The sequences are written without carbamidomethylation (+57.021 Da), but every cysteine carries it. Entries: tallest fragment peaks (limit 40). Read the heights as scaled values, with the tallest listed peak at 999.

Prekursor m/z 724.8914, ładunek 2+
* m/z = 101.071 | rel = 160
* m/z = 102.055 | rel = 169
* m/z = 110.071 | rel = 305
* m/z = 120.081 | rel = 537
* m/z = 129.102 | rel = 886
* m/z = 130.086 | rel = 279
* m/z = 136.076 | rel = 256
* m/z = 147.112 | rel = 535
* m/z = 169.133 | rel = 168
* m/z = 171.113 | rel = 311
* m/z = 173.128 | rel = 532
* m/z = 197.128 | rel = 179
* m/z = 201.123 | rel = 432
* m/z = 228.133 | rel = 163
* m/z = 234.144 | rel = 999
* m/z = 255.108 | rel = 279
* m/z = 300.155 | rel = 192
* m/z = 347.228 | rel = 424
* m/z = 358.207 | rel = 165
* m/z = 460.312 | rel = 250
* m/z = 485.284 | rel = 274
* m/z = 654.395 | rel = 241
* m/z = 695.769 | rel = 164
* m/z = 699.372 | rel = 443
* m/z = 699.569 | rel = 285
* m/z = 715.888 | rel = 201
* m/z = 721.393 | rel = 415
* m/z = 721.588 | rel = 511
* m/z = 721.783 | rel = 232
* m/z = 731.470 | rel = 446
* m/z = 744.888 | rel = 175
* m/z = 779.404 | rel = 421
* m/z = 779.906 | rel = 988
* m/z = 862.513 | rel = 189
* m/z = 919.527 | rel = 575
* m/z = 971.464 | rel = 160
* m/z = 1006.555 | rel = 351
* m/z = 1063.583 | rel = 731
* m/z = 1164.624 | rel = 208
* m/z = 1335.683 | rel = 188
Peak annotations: 234.144 = y2, 129.102 = y1-H2O, 1063.583 = y11, 919.527 = y9, 147.112 = y1, 173.128 = internal IS-CO, 731.470 = y7, 201.123 = internal IS, 347.228 = y3, 1006.555 = y10, 171.113 = b2, 130.086 = y1-NH3, 460.312 = y4, 1164.624 = y12, 715.888 = p-H2O^2, 862.513 = y8, 1335.683 = y15, 228.133 = b3, 971.464 = b12-H2O
Peptide call: LGGGTGSGMGTLLISK (toss-up, 50%); LGGGTGSGMGTLLLSK (toss-up, 50%)
Measured neutral mass: 1447.768 Da

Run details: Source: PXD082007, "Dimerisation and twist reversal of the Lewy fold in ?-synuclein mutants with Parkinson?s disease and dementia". Derived from Homo sapiens. The sample: material: brain; extract: sarkosyl-insoluble fraction; method: label-free LC-MS/MS, Q Exactive Plus. Digested with trypsin. The data were collected using HCD fragmentation.